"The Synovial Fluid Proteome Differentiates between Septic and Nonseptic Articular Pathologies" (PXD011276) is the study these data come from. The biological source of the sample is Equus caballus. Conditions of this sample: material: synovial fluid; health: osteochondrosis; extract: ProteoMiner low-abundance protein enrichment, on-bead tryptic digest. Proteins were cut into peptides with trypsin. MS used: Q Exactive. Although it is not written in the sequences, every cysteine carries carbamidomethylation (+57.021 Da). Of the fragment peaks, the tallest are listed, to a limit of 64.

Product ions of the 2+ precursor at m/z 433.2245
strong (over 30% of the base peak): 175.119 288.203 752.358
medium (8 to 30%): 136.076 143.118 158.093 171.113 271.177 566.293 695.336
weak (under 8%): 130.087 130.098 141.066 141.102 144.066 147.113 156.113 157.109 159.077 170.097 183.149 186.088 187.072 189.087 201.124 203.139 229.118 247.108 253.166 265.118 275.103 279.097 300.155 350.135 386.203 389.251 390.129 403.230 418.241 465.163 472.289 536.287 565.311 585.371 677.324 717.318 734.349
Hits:
#1 LGEYDLR [99%]
Modifications: none
Theoretical neutral mass: 864.4341 Da
Precursor error: +0.4 ppm
Explained intensity: 85%
Bonds covered: 6 of 6
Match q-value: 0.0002
Observed mass: 864.434 Da
Peaks accounted for: [(175.12, "y1"), (288.20, "y2"), (403.23, "y3"), (566.29, "y4"), (695.34, "y5"), (752.36, "y6"), (171.11, "b2"), (300.16, "b3"), (157.11, "y1-H2O"), (158.09, "y1-NH3"), (271.18, "y2-NH3"), (386.20, "y3-NH3"), (677.32, "y5-H2O"), (734.35, "y6-H2O"), (143.12, "a2"), (159.08, "internal GE-CO"), (187.07, "internal GE"), (201.12, "internal DL-CO"), (229.12, "internal DL"), (279.10, "internal YD"), (350.14, "internal GEY"), (465.16, "internal GEYD"), (136.08, "immonium Y")]